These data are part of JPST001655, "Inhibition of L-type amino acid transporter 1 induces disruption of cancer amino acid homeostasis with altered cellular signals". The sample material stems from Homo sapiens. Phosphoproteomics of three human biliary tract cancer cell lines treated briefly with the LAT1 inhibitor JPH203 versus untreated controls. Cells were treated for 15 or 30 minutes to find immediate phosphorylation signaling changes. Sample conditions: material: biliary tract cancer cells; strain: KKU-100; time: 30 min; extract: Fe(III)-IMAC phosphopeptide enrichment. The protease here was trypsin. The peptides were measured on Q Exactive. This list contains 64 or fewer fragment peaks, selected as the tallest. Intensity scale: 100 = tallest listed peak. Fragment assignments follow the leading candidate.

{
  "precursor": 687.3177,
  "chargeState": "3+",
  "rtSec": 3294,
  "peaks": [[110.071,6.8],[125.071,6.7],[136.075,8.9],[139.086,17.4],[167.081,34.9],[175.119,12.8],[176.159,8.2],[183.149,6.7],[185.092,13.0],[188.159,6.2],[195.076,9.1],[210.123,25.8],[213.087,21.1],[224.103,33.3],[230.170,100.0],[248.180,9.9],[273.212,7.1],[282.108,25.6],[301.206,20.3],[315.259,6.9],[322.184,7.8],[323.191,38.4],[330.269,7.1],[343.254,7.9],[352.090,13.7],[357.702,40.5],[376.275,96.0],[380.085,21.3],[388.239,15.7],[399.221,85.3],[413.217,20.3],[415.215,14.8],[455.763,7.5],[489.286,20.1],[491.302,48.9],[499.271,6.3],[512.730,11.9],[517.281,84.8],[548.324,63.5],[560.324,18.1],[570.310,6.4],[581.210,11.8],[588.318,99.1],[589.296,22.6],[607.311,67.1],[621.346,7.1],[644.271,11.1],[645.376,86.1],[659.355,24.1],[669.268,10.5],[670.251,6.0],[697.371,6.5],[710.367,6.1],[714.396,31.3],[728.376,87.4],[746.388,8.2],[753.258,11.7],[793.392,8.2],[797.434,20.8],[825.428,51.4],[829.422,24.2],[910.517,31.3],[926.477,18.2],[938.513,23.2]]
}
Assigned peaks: [(376.275, "y1"), (491.302, "y2"), (548.324, "y3"), (645.376, "y4"), (323.191, "y4++"), (512.730, "y7++"), (301.206, "b1"), (388.239, "b2"), (517.281, "b3"), (588.318, "b4"), (659.355, "b5"), (714.396, "y5-H3PO4"), (357.702, "y5-H3PO4++"), (829.422, "y6-H3PO4"), (415.215, "y6-H3PO4++"), (926.477, "y7-H3PO4"), (499.271, "b3-H2O"), (570.310, "b4-H2O"), (728.376, "b6-H3PO4"), (825.428, "b7-H3PO4"), (938.513, "b8-H3PO4"), (273.212, "a1"), (489.286, "a3"), (560.324, "a4"), (185.092, "internal-PD-CO"), (213.087, "internal-PD"), (380.085, "internal-PDS[+79.9663]"), (230.170, "intact tag")]
Leading candidate: [+229.1629]-ASEAAS[+79.9663]PLPDS[+79.9663]PGDK[+229.1629]
Probability: 99%
Precursor error: -0.2 ppm
Explained intensity: 65%
Backbone bonds with an ion: 10 of 14
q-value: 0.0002
Taxon: Homo sapiens
Neutral mass: 2058.931 Da
Residues whose order the peaks leave open: S6-L8, P9-S11